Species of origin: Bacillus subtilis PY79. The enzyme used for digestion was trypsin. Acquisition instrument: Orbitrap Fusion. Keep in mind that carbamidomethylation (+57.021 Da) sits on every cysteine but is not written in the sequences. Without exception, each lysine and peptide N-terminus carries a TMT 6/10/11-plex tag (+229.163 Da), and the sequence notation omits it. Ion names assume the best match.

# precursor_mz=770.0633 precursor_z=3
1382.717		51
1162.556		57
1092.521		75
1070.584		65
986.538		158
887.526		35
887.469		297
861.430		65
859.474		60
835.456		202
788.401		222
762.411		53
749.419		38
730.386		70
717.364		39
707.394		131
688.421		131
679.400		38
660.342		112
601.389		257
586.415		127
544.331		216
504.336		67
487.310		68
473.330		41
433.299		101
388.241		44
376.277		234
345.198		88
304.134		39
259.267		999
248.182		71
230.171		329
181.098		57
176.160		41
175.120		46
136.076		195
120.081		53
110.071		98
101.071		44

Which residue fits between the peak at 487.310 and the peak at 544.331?
The step is 57.021; glycine (G) has residue mass 57.021 and matches it.

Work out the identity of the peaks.
175.120	y1
730.386	y6
861.430	y7
1162.556	y10
388.241	b2
487.310	b3
544.331	b4
707.394	b5
835.456	b6
679.400	a5
101.071	immonium Q
136.076	immonium Y
230.171	cleaved tag

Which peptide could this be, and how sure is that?
- SAVGYQPTLATEMGQLQER [near certain, 99%]

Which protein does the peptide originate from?
ATP synthase subunit beta (atpD, P37809), residues 273 to 291.